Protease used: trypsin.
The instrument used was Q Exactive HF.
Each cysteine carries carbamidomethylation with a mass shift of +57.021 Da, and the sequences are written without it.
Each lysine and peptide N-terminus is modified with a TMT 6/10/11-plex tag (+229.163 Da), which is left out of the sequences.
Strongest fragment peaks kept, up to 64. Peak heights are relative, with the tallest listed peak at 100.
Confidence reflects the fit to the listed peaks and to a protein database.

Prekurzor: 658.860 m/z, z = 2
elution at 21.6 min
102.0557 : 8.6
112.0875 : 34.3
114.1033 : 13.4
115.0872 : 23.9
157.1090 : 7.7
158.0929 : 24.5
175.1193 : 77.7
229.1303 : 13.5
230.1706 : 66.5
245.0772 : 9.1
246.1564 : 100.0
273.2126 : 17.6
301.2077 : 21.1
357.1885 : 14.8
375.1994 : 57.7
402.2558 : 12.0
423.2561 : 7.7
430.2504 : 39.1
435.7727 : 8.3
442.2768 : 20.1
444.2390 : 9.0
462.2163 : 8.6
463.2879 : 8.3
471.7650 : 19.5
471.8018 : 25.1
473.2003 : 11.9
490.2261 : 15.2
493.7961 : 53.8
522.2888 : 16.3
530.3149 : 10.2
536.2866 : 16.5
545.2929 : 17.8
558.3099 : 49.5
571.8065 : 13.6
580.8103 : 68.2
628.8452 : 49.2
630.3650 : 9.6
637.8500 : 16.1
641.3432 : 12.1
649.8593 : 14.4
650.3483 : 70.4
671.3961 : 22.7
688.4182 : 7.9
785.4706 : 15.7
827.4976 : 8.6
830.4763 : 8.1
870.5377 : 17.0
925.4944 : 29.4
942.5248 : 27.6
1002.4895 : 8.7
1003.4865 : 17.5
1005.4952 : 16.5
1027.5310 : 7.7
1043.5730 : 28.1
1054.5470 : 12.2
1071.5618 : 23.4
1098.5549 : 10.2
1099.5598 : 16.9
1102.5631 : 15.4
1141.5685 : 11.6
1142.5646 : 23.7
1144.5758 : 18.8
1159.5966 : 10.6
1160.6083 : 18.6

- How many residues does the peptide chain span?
  Its length is 9 residues.

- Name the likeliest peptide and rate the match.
  AEQLRDEAR - confident, 99%

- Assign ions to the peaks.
  246.1564 [y2] | 175.1193 [y1] | 650.3483 [prec-NH3²⁺] | 230.1706 [whole tag] | 375.1994 [y3] | 558.3099 [b3] | 430.2504 [b2] | 112.0875 [Imm-R-NH3] | 925.4944 [b6-NH3] | 1043.5730 [a7] | 942.5248 [b6] | 158.0929 [y1-NH3] | 1071.5618 [b7] | 671.3961 [b4] | 301.2077 [b1] | 471.7650 [b6²⁺] | 273.2126 [a1] | 536.2866 [b7²⁺] | 490.2261 [y4] | 357.1885 [y3-H2O] | 649.8593 [prec-H2O²⁺] | 571.8065 [b8²⁺] | 229.1303 [y2-NH3] | 1054.5470 [b7-NH3] | 402.2558 [a2] | 473.2003 [y4-NH3] | 530.3149 [a3] | 245.0772 [internal DE] | 444.2390 [y7²⁺] | 102.0557 [Imm-E] | 827.4976 [b5] | 157.1090 [y1-H2O]

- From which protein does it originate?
  Laminin subunit beta-2 (Lamb2, Q61292), residues 1732 to 1740.

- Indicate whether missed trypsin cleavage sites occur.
  1 missed, following R5.

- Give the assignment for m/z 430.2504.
  At m/z 430.2504: b2, corresponding to the first 2 residues (AE), charge 1+.